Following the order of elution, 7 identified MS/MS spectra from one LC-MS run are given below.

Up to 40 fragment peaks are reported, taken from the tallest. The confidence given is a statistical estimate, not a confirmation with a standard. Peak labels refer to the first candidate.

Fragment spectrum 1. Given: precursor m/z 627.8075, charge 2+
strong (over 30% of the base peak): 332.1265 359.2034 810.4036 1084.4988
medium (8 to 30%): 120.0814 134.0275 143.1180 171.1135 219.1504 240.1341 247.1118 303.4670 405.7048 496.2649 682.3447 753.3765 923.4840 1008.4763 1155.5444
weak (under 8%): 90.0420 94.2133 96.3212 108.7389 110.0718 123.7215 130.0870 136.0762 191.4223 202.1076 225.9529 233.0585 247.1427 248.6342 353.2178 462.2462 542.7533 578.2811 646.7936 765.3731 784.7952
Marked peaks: y3 +PSR = 359.2034 | y4 +H = 496.2649 | y5 +W = 682.3447 | y6 +A = 753.3765 | y7 +G = 810.4036 | y7^2+ = 405.7048 | y8 +I = 923.4840 | y8^2+ = 462.2462 | y9 +C[+58.0055] = 1084.4988 | y9^2+ = 542.7533 | y10 +A = 1155.5444 | y10^2+ = 578.2811 | b2 +VA = 171.1135 | b3 +C[+58.0055] = 332.1265 | a2 = 143.1180 | internal AC[+58.0055] = 233.0585 | imm(H) = 110.0718
Sequences that fit:
1. VAC[+58.0055]IGAWHPSR (0.90)

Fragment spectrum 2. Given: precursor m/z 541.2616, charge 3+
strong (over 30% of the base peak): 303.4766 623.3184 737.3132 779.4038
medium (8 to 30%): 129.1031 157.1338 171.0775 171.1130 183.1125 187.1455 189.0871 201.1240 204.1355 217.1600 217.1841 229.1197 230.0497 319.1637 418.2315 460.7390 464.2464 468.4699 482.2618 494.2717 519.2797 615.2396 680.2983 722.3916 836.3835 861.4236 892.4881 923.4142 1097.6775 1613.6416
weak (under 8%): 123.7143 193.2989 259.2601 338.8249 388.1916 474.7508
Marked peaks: y2 +GK = 204.1355 | y3 +D = 319.1637 | y4 +V = 418.2315 | y5 +T = 519.2797 | y6 +C[+58.0055] = 680.2983 | y7 +G = 737.3132 | y8 +V = 836.3835 | y9 +S = 923.4142 | b2 +EV = 229.1197 | y1-H2O = 129.1031 | b5-H2O = 482.2618 | a2 = 201.1240
Sequences that fit:
1. EVLGTAQSVGC[+58.0055]TVDGK (0.90)

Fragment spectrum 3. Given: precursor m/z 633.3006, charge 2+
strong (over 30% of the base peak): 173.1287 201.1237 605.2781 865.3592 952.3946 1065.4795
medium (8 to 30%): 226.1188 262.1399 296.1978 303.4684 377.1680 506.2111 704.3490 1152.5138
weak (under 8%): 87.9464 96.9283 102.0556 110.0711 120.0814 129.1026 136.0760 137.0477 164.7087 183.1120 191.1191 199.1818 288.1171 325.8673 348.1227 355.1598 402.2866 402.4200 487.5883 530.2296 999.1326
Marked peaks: y2 +DK = 262.1399 | y3 +D = 377.1680 | y4 +E = 506.2111 | y5 +V = 605.2781 | y6 +V = 704.3490 | y7 +C[+58.0055] = 865.3592 | y8 +S = 952.3946 | y9 +I = 1065.4795 | y10 +S = 1152.5138 | b2 +LS = 201.1237 | y1-H2O = 129.1026 | b2-H2O = 183.1120 | b3-H2O = 296.1978 | a2 = 173.1287 | internal SC[+58.0055]V = 348.1227 | imm(E) = 102.0556
Sequences that fit:
1. LSISC[+58.0055]VVEDDK (0.90)

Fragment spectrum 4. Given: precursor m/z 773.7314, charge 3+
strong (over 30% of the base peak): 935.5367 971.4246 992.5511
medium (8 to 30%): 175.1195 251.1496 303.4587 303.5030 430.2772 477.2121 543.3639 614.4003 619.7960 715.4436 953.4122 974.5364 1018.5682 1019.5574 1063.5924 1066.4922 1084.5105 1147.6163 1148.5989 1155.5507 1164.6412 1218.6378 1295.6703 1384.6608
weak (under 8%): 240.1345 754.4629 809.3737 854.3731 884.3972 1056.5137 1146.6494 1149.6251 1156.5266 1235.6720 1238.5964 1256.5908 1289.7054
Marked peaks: y1 +R = 175.1195 | y4 +GVV = 430.2772 | y5 +L = 543.3639 | y6 +A = 614.4003 | y7 +T = 715.4436 | y9 +YG = 935.5367 | y10 +G = 992.5511 | y11 +A = 1063.5924 | y12 +T = 1164.6412 | y13 +A = 1235.6720 | b8 = 884.3972 | b9 +S = 971.4246 | b10 +L = 1084.5105 | b11 +A = 1155.5507 | b12 +T = 1256.5908 | b14 +AG = 1384.6608 | y8-H2O = 754.4629 | y10-H2O = 974.5364 | y12-NH3 = 1147.6163 | y13-NH3 = 1218.6378 | b7-H2O = 809.3737 | b9-H2O = 953.4122 | b9-H2O^2+ = 477.2121 | b10-H2O = 1066.4922 | b12-H2O = 1238.5964 | b12-H2O^2+ = 619.7960 | a10 = 1056.5137
Sequences that fit:
1. VLTHC[+58.0055]NTGSLATAGYGTALGVVR (0.90)

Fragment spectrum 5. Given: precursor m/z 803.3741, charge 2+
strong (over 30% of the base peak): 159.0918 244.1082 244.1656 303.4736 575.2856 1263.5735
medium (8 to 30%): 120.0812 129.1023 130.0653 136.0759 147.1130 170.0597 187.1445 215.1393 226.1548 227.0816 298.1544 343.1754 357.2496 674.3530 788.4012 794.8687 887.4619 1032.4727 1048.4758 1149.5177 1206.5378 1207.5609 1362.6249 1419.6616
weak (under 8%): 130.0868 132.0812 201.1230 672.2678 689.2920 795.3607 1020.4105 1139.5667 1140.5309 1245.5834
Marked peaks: y1 +K = 147.1130 | y2 +P = 244.1656 | y3 +I = 357.2496 | y5 +GC[+58.0055] = 575.2856 | y6 +V = 674.3530 | y7 +N = 788.4012 | y8 +V = 887.4619 | y9 +C[+58.0055] = 1048.4758 | y10 +T = 1149.5177 | y11 +G = 1206.5378 | y12 +G = 1263.5735 | y13 +V = 1362.6249 | y14 +G = 1419.6616 | b2 +WG = 244.1082 | b3 +V = 343.1754 | y1-H2O = 129.1023 | y1-NH3 = 130.0868 | y2-H2O = 226.1548 | precursor-NH3^2+ = 794.8687 | imm(W) = 159.0918
Sequences that fit:
1. WGVGGTC[+58.0055]VNVGC[+58.0055]IPK (0.90)

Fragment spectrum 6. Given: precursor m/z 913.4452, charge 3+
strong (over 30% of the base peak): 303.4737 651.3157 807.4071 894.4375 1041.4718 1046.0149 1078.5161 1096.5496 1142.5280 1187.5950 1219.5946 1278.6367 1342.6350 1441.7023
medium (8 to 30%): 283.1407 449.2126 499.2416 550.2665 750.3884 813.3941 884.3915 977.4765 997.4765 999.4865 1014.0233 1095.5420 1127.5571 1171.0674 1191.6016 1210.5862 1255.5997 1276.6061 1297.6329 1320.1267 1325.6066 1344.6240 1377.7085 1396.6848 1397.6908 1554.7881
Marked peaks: y3 +C[+58.0055]LR = 449.2126 | y4 +T = 550.2665 | y5 +T = 651.3157 | y6 +V = 750.3884 | y7 +G = 807.4071 | y8 +S = 894.4375 | y9 +M[+15.9949] = 1041.4718 | y10 +T = 1142.5280 | y11 +L = 1255.5997 | y12 +S = 1342.6350 | y13 +V = 1441.7023 | y14 +L = 1554.7881 | y19^2+ = 1046.0149 | y20^2+ +Y = 1127.5571 | y21^2+ +S = 1171.0674 | y22^2+ +P = 1219.5946 | y22^3+ = 813.3941 | y23^2+ +N = 1276.6061 | y24^2+ +S = 1320.1267 | b12 = 1297.6329 | b13 +V = 1396.6848 | y9-CH4SO = 977.4765 | y10-CH4SO = 1078.5161 | y11-CH4SO = 1191.6016 | y12-CH4SO = 1278.6367 | y12-NH3 = 1325.6066 | y13-CH4SO = 1377.7085 | y19-CH4SO^2+ = 1014.0233 | y20-CH4SO^2+ = 1095.5420 | y22-CH4SO^2+ = 1187.5950 | y22-H2O^2+ = 1210.5862 | b3-H2O = 283.1407 | b13 13C = 1397.6908
Sequences that fit:
1. VSNPSYGDLNHLVSLTM[+15.9949]SGVTTC[+58.0055]LR (0.90)

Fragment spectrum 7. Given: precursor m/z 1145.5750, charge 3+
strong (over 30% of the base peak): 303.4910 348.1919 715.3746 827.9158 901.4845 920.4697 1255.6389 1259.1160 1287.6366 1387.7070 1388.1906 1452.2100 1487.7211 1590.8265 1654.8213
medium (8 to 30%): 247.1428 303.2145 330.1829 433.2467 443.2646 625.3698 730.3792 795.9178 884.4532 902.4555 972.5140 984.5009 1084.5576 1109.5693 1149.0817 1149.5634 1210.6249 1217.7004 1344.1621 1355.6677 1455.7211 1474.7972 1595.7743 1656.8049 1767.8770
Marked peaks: y2 +RK = 303.2145 | y6 = 715.3746 | y8 +SV = 901.4845 | y9 +A = 972.5140 | y10 +H = 1109.5693 | y11 +T = 1210.6249 | y15 = 1654.8213 | y15^2+ = 827.9158 | y16 +L = 1767.8770 | y16^2+ = 884.4532 | y18^2+ +AE = 984.5009 | y20^2+ +SL = 1084.5576 | y21^2+ +E = 1149.0817 | y23^2+ +GY = 1259.1160 | y24^2+ +G = 1287.6366 | y25^2+ +L = 1344.1621 | y26^2+ +S = 1387.7070 | y27^2+ +E = 1452.2100 | y28^2+ +A = 1487.7211 | b2 +VF = 247.1428 | b3 +T = 348.1919 | y15-CH4SO = 1590.8265 | y15-CH4SO^2+ = 795.9178 | y24-CH4SO^2+ = 1255.6389 | y28-CH4SO^2+ = 1455.7211 | b3-H2O = 330.1829 | b4-H2O = 443.2646 | b7-H2O = 730.3792 | internal FTLA = 433.2467
Sequences that fit:
1. VFTLAESLGGYESLAELPSIM(ox)THASVPAEDRK (0.99)
Modifications: oxidation on M21; Chemical formula: C151H240N38O51S

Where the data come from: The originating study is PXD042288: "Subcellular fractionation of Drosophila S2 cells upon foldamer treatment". The material is from Drosophila melanogaster. Experimental condition: material: cultured cells; medium: Schneider's Drosophila medium; time: 48 h. Peptides were produced with trypsin as the protease. The mass spectrometer used was Q Exactive HF, with HCD as the fragmentation method.